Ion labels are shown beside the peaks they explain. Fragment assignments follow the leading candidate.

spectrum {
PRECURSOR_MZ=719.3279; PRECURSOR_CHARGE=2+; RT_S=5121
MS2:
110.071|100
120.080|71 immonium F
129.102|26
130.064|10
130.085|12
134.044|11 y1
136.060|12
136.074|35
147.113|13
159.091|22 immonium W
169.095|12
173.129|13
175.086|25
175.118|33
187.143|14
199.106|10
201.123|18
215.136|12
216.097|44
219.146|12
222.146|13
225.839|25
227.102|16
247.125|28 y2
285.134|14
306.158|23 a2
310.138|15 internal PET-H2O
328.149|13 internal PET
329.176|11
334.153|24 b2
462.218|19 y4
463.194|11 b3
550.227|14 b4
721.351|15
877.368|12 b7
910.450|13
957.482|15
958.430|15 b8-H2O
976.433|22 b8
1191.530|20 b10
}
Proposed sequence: FWESPETVSQLD
Estimated probability: 99%
Mods: none
Molecular formula: C65H92N14O23
Calculated monoisotopic mass: 1436.6460 Da
Explained intensity: 38%
Bond coverage: 7 of 11
Observed mass: 1436.641 Da
Cleavage: one end was not made by the enzyme
Residues the ladder does not order: F1-W2, P5-T7, S9-Q10

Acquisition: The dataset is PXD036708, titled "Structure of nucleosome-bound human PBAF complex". Sampled organism(s): Homo sapiens. PBAF (expressed in Expi293F cells) mixed 1:1 with acetylated nucleosome plus ADP-BeF3, cross-linked with DSS, acetone precipitated, reduced, alkylated, trypsin digested, C18 desalted; EASY-nLC, Q Exactive DDA, pLink2 analysis. Sample conditions: strain: Expi293F; material: purified recombinant PBAF complex bound to acetylated nucleosome; treatment: DSS cross-linking with ADP-BeF3. Protease used: trypsin. Data were collected with HCD fragmentation on Q Exactive.